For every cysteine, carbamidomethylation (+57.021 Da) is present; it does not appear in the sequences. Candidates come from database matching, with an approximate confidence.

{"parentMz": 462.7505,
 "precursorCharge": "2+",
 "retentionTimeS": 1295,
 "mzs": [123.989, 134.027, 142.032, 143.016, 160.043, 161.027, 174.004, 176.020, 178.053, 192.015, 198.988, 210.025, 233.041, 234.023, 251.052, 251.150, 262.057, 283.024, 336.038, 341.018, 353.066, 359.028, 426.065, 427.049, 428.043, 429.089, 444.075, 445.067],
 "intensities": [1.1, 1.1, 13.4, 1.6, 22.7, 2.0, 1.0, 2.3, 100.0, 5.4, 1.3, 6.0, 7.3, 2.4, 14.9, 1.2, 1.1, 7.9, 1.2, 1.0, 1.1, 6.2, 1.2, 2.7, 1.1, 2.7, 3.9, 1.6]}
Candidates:
#1 LHLMPEGK 60%
Neutral mass: 923.486 Da
Fragment ions: b2+ = 251.15

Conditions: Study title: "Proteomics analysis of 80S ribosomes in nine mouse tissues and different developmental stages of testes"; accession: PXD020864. The sample was obtained from Mus musculus. Sample details: material: liver; time: adult; extract: 80S ribosome (monosome) proteins. The digesting enzyme was trypsin. The measurements used Orbitrap Fusion Lumos as the mass spectrometer and HCD for fragmentation.